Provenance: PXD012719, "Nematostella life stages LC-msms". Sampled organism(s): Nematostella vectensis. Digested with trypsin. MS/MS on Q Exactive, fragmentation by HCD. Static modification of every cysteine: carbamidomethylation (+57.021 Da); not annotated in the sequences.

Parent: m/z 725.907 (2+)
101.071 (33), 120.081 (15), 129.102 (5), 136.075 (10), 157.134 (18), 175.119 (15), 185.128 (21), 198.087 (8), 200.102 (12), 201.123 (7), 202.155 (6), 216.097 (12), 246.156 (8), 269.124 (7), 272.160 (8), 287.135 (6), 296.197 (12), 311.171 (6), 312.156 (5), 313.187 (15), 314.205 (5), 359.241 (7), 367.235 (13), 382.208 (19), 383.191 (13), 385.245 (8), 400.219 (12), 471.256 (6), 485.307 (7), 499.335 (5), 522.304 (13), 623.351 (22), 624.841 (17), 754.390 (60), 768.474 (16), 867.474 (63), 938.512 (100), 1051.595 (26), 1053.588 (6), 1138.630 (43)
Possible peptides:
  LAQSLAIMTYIAR 99%
Intensity explained: 84% | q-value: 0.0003 | From protein: Glutathione transferase (NEMVEDRAFT_v1g179696, A7RMA1) | Position in protein: 64-76 | Precursor neutral mass: 1449.799 Da
Interpreted peaks: y1 (175.119), y2 (246.156), y3 (359.241), y4 (522.304), y5 (623.351), y6 (754.390), y7 (867.474), y8 (938.512), y9 (1051.595), y10 (1138.630), b2 (185.128), b3 (313.187), b4 (400.219), y11-H2O++ (624.841), b4-H2O (382.208), b4-NH3 (383.191), a2 (157.134), internal QS-H2O (198.087), internal AQ (200.102), internal SL (201.123), internal QS (216.097), internal AQS-H2O (269.124), internal SLA (272.160), internal AQS (287.135), internal SLAI (385.245), immonium Q (101.071), immonium Y (136.075)